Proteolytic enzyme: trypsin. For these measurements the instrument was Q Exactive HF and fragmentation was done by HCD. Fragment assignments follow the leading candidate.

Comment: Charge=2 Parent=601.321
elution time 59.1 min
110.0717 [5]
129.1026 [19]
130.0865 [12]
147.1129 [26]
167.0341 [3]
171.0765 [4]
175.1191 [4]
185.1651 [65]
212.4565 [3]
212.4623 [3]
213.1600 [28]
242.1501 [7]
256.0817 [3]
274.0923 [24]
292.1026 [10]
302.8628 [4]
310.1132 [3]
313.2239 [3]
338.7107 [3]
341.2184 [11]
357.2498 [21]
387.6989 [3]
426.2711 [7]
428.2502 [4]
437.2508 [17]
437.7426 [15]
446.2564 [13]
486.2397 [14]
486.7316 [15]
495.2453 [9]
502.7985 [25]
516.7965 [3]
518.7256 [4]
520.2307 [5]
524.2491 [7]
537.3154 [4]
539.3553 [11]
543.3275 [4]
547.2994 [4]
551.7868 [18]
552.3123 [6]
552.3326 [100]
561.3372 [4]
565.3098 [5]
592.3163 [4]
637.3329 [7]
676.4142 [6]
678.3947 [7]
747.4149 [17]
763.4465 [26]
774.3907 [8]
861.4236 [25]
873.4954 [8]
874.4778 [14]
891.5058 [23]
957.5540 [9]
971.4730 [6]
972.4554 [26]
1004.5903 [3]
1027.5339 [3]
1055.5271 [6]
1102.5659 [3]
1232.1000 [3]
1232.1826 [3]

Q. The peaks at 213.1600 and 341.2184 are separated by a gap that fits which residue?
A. The spacing comes out at 128.0584. That corresponds to glutamine (Q), residue mass 128.0586.

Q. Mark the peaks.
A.
  110.0717 Imm-H
  129.1026 y1-18
  130.0865 y1-17
  147.1129 y1
  185.1651 a2
  213.1600 b2
  242.1501 LQ internal
  313.2239 a3
  338.7107 y6-98^2
  341.2184 b3
  357.2498 y3
  387.6989 y6^2
  426.2711 y4-98
  428.2502 b4
  446.2564 y8-98^2
  486.2397 y8-18^2
  486.7316 y8-17^2
  495.2453 y8^2
  502.7985 y9-98^2
  524.2491 y4
  537.3154 a5
  539.3553 y5-98
  547.2994 b5-18
  551.7868 y9^2
  552.3326 p-98^2
  565.3098 b5
  592.3163 p-18^2
  637.3329 y5
  676.4142 y6-98
  678.3947 b6
  747.4149 b7-98
  763.4465 y7-98
  774.3907 y6
  861.4236 y7
  891.5058 y8-98
  957.5540 b9-98
  971.4730 y8-18
  972.4554 y8-17
  1004.5903 y9-98
  1027.5339 a9
  1055.5271 b9
  1102.5659 y9

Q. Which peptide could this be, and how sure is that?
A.
1) VLQSHIS[Phospho]PLK - 0.99

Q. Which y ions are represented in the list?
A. y1, y3, y4, y5, y6, y7, y8 and y9.

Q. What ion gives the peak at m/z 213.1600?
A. At m/z 213.1600: b2, corresponding to the first 2 residues (VL), charge 1+.

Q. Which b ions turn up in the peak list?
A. b2, b3, b4, b5, b6 and b9.